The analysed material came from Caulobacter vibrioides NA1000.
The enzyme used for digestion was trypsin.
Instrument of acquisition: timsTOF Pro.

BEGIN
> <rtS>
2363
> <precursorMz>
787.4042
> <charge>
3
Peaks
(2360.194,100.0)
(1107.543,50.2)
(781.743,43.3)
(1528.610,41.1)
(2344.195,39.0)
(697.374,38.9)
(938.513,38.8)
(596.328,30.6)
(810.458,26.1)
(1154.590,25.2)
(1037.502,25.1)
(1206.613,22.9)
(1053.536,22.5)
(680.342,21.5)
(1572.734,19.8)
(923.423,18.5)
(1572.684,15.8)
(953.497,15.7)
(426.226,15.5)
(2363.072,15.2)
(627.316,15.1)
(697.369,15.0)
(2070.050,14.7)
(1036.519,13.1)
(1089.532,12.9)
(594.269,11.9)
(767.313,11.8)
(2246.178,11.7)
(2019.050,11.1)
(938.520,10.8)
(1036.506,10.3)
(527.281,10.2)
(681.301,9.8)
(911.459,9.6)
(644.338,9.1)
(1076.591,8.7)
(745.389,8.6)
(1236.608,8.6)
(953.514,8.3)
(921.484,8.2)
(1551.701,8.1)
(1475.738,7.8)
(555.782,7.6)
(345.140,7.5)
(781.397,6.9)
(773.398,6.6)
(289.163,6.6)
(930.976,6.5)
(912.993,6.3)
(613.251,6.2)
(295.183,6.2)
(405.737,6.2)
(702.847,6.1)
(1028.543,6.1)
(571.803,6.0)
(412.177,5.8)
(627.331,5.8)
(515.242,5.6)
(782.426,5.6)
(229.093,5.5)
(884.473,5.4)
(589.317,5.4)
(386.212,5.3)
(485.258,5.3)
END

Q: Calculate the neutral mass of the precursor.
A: It comes to 2359.191 Da, via (m/z − 1.00728) × 3.

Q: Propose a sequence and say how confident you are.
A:
1. NNLDHSLELAVTDQLTGLHNR | very high

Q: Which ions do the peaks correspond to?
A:
b2+: 229.093
y2+: 289.163
internal TDQ: 345.140
y7++: 405.737
y3+: 426.226
y9++: 527.281
b5+: 594.269
y5+: 596.328
y11++: 627.331
y6-NH3+: 680.342
b6+: 681.301
y6+: 697.374
b13-H2O++: 702.847
precursor-H2O+++: 781.397
precursor-NH3+++: 781.743
y7+: 810.458
b17++: 911.459
y8-NH3+: 921.484
b8+: 923.423
y8+: 938.520
b9+: 1036.506
b19++: 1036.519
y9+: 1053.536
b10-H2O+: 1089.532
b10+: 1107.543
y10+: 1154.590
b11+: 1206.613
y18+: 2019.050
y20+: 2246.178
precursor+: 2360.194